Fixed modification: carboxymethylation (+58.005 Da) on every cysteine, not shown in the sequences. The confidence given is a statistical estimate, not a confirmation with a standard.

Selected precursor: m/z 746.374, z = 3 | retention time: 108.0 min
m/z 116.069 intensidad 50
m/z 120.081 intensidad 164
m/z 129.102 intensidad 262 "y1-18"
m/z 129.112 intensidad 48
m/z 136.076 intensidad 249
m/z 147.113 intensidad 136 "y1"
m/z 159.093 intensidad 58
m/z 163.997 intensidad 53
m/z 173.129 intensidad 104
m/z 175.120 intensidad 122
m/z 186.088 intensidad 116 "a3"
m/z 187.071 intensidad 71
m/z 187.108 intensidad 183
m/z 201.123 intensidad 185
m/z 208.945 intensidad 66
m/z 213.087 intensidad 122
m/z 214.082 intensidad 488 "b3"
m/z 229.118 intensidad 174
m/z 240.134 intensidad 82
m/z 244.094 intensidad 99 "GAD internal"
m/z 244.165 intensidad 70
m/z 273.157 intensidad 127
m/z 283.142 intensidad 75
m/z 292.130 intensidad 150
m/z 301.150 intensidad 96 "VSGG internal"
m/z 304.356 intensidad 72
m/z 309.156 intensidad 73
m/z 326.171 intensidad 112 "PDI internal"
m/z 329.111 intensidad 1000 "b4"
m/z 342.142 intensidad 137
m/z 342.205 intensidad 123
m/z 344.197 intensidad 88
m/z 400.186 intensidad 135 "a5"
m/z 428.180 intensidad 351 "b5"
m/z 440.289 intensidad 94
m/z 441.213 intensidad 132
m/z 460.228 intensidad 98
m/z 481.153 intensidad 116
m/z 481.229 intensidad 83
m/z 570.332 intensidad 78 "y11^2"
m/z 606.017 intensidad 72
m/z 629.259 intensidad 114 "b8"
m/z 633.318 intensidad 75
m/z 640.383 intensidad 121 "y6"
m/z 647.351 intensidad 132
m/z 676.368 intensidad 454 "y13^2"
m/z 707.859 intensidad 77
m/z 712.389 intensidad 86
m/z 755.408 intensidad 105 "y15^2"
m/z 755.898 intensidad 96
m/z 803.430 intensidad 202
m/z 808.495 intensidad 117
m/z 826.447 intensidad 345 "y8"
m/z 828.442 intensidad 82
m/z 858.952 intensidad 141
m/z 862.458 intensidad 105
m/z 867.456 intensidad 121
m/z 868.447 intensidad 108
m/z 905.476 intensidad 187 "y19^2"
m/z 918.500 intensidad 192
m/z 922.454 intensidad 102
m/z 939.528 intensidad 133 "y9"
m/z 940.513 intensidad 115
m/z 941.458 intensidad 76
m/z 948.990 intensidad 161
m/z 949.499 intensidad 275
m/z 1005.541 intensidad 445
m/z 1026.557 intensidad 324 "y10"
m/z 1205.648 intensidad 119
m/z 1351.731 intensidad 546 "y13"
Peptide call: (fo)-GGADVSGGVSAPDISLGEGHLSVK
Estimated probability: 0.90
Other possibilities: -
Elemental formula: C94H153N27O36; Calculated mass: 2236.0972 Da; Explained intensity: 46%; Bonds covered: 12 of 23; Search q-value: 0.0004; Protein: Neuroblast differentiation-associated protein AHNAK (AHNAK, Q09666); Measured neutral mass: 2236.100 Da

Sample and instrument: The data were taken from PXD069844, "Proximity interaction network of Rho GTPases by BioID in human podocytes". Sampled organism(s): Homo sapiens. Sample details: material: immortalized podocytes, streptavidin pulldown; treatment: BioID bait Rac1; genotype: nucleotide-free mutant. The proteins had been digested by trypsin. The instrument in this experiment was Orbitrap Fusion.